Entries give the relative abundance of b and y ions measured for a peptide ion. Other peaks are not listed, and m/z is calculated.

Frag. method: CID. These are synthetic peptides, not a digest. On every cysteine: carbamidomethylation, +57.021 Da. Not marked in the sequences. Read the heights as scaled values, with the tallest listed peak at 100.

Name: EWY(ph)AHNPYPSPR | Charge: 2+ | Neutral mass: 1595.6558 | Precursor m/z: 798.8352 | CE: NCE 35
mass/charge  norm. int.   label
272.172      15           y2
316.129      2            b2
358.690      3            y6^2
359.204      3            y3
415.711      2            y7^2
441.153      1            b6^2
456.257      47           y4
484.241      4            y8^2
489.679      3            b7^2
519.759      2            y9^2
559.159      3            b3
571.211      5            b8^2
619.320      13           y5
630.196      3            b4
641.274      14           y10^2
663.253      4            b10^2
711.779      5            b11^2
716.373      100          y6
734.314      38           y11^2
767.255      67           b5
830.416      44           y7
881.298      9            b6
967.474      13           y8
1038.512     13           y9
1141.414     8            b8
1238.467     2            b9
1281.541     2            y10
1325.499     3            b10
1422.551     3            b11
1467.620     1            y11
$$$$

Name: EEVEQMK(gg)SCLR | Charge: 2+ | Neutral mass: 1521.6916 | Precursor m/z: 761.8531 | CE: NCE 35
mass/charge  norm. int.   label
259.092      5            b2
288.203      5            y2
358.161      5            b3
389.205      2            y5^2
448.234      21           y3
454.726      2            y6^2
487.203      5            b4
518.755      6            y7^2
535.266      100          y4
583.276      10           y8^2
615.262      8            b5
632.810      48           y9^2
697.332      5            y10^2
746.303      9            b6
777.404      61           y5
908.444      53           y6
988.440      19           b7
1036.503     37           y7
1075.472     4            b8
1165.545     23           y8
1235.503     2            b9
1264.614     4            y9
1348.587     8            b10
$$$$

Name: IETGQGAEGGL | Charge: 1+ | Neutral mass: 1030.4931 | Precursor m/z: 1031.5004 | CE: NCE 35
mass/charge  norm. int.   label
375.187      1            y4
503.246      12           y6
529.262      13           b5
586.283      6            b6
631.305      9            y7
657.320      20           b7
688.326      27           y8
786.363      42           b8
789.374      100          y9
843.384      21           b9
900.406      29           b10
918.416      6            y10
$$$$

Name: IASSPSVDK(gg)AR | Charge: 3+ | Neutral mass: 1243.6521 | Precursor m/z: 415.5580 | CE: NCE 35
mass/charge  norm. int.   label
175.119      3            y1
185.128      20           b2
244.651      3            y3^2
246.156      5            y2
272.160      2            b3
302.164      6            y4^2
351.698      6            y5^2
359.193      17           b4
395.214      3            y6^2
443.741      24           y7^2
487.257      5            y8^2
488.294      5            y3
500.259      5            b9^2
530.773      100          y9^2
535.777      1            b10^2
543.277      2            b6
566.291      51           y10^2
603.321      11           y4
702.389      2            y5
886.474      2            y7
$$$$

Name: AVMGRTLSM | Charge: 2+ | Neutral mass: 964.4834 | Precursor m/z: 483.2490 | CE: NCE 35
mass/charge  norm. int.   label
150.058      10           y1
171.113      17           b2
237.090      28           y2
302.153      6            b3
350.174      3            y3
359.175      1            b4
365.207      2            b7^2
398.196      100          y7^2
408.723      14           b8^2
447.730      5            y8^2
451.222      16           y4
515.276      5            b5
607.323      3            y5
616.324      3            b6
664.345      31           y6
729.408      50           b7
795.385      79           y7
816.440      24           b8
$$$$

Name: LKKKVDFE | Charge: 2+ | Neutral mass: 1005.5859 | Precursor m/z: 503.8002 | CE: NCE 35
mass/charge  norm. int.   label
148.060      3            y1
242.186      19           b2
295.129      37           y2
319.163      2            y5^2
356.739      3            b6^2
370.281      7            b3
383.211      3            y6^2
410.156      3            y3
430.274      53           b7^2
447.258      27           y7^2
498.376      4            b4
597.445      10           b5
637.319      20           y5
712.472      39           b6
765.414      100          y6
859.540      7            b7
893.509      3            y7
$$$$

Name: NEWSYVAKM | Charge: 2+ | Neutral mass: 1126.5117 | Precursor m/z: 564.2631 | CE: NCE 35
mass/charge  norm. int.   label
244.093      27           b2
278.153      19           y2
349.190      18           y3
430.172      29           b3
442.720      5            y7^2
448.259      16           y4
489.738      52           b8^2
507.242      4            y8^2
517.204      14           b4
611.322      15           y5
680.267      4            b5
698.354      48           y6
779.336      20           b6
850.373      24           b7
884.433      100          y7
978.468      24           b8
$$$$

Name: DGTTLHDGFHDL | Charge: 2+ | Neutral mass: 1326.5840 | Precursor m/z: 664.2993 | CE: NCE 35
mass/charge  norm. int.   label
247.129      3            y2
274.103      2            b3
313.151      2            b6^2
375.151      1            b4
384.188      12           y3
420.685      6            y7^2
477.227      5            y8^2
488.235      4            b5
527.751      37           y9^2
531.256      4            y4
541.239      62           b10^2
578.275      11           y10^2
588.278      21           y5
598.752      100          b11^2
606.786      72           y11^2
625.294      15           b6
703.305      19           y6
740.321      20           b7
797.342      3            b8
840.363      49           y7
944.411      25           b9
953.448      14           y8
1054.495     8            y9
1081.470     7            b10
$$$$

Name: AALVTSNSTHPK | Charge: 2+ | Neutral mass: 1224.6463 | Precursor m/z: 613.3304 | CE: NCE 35
mass/charge  norm. int.   label
244.166      23           y2
256.166      25           b3
355.234      9            b4
381.224      7            y3
385.693      2            y7^2
436.217      5            y8^2
456.282      7            b5
482.272      11           y4
485.751      24           y9^2
491.751      2            b10^2
540.278      2            b11^2
542.293      34           y10^2
543.314      10           b6
569.304      11           y5
577.812      7            y11^2
657.357      2            b7
683.347      12           y6
744.389      5            b8
770.379      40           y7
845.436      3            b9
871.427      100          y8
970.495      23           y9
982.495      39           b10
1079.548     2            b11
1083.579     3            y10
$$$$

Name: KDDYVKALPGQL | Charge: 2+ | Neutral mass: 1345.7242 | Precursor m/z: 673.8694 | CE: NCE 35
mass/charge  norm. int.   label
244.129      4            b2
260.160      2            y2
317.182      2            y3
359.156      7            b3
414.235      64           y4
467.256      2            b8^2
515.782      4            b9^2
522.219      4            b4
527.319      17           y5
544.293      2            b10^2
552.308      5            y10^2
598.356      3            y6
608.322      34           b11^2
609.822      4            y11^2
621.288      20           b5
726.451      17           y7
749.383      11           b6
820.420      13           b7
825.519      9            y8
933.504      100          b8
988.583      14           y9
1030.557     4            b9
1087.578     6            b10
1103.609     10           y10
1218.636     17           y11
$$$$